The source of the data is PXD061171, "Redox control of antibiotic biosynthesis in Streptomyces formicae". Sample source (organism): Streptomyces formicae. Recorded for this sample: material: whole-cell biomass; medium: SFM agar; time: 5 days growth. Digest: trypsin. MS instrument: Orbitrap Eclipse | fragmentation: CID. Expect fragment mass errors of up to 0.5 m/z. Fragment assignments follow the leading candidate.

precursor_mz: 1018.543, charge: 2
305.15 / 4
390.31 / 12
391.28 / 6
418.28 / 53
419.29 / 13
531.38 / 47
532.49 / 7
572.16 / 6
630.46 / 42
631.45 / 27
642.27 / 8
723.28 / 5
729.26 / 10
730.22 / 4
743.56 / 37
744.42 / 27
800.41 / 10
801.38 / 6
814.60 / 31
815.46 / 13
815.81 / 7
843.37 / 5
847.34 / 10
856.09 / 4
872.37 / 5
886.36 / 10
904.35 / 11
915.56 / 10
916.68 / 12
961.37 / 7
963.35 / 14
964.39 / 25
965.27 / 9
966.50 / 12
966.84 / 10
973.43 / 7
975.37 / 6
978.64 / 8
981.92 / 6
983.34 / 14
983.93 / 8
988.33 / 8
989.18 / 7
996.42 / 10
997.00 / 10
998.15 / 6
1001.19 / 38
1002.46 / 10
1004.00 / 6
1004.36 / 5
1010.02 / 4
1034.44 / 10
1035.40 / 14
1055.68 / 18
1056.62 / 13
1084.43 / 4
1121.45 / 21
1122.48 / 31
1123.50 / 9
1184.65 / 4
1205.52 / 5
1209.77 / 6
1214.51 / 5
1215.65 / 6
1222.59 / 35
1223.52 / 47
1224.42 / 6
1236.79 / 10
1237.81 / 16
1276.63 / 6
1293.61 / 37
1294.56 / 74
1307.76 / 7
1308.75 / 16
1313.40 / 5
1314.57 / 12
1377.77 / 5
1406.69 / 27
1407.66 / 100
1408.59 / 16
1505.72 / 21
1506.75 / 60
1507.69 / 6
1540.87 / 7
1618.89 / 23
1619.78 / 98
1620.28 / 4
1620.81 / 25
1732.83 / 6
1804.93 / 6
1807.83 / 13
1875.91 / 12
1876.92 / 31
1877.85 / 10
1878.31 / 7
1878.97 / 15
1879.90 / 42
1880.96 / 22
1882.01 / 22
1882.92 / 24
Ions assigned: 418.28 -> b1 | 531.38 -> b2 | 630.46 -> b3 | 1293.61 -> y12 | 743.56 -> b4 | 1222.59 -> y11 | 814.60 -> b5 | 1406.69 -> y13 | 1618.89 -> y15 | 1121.45 -> y10 | 1505.72 -> y14 | 1055.68 -> b8-H2O | 963.35 -> y8 | 815.46 -> b5 M+1 | 419.29 -> b1 M+1 | 1056.62 -> b8-H2O M+1 | 390.31 -> a1 | 800.41 -> y7 | 915.56 -> b6 | 1236.79 -> b9 | 729.26 -> y6 | 1034.44 -> y9 | 642.27 -> y5 | 1307.76 -> b10 | 1540.87 -> b12-NH3 | 532.49 -> b2 M+1 | 801.38 -> y7 M+1 | 1276.63 -> y12-NH3 | 1377.77 -> b11-NH3 | 1205.52 -> y11-NH3 | 730.22 -> y6 M+1
Proposed peptide: (tmtpro)-ILVLATSAYASYSGC(cam)R (99%)
Calculated mass: 2035.0733 Da | Matched intensity: 33% | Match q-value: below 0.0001 | Species: Streptomyces formicae | Neutral mass: 2035.071 Da